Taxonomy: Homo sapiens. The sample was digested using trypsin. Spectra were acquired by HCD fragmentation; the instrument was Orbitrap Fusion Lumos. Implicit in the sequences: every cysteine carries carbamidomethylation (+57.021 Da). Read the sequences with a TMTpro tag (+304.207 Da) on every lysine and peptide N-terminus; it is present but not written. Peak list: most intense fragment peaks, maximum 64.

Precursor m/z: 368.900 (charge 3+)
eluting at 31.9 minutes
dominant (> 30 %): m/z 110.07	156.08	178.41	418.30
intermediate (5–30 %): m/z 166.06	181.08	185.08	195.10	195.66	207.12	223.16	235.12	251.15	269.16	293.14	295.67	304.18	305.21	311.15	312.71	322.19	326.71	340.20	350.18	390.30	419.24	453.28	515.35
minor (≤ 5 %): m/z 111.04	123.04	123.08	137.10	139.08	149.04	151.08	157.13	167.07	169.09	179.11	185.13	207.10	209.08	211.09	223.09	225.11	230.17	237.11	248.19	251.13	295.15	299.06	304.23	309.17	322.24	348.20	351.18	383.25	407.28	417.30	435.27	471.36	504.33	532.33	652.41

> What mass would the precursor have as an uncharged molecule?
Subtract 1.00728 from the m/z and multiply the result by 3: 1103.678 Da.

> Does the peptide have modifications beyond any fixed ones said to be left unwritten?
The answer is no.

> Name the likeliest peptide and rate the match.
IPHLAIH, probability 95%

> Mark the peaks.
* 156.08 = y1
* 269.16 = y2
* 340.20 = y3
* 453.28 = y4
* 295.67 = y5²⁺
* 418.30 = b1
* 515.35 = b2
* 652.41 = b3
* 326.71 = b3²⁺
* 383.25 = b4²⁺
* 251.15 = y2-H2O
* 322.19 = y3-H2O
* 435.27 = y4-H2O
* 390.30 = a1
* 157.13 = int. LA-CO
* 185.13 = int. LA
* 207.12 = int. PH-CO
* 235.12 = int. PH
* 348.20 = int. PHL
* 419.24 = int. PHLA
* 532.33 = int. PHLAI
* 110.07 = imm(H)
* 305.21 = cleaved tag

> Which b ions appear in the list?
b1, b2, b3 and b4.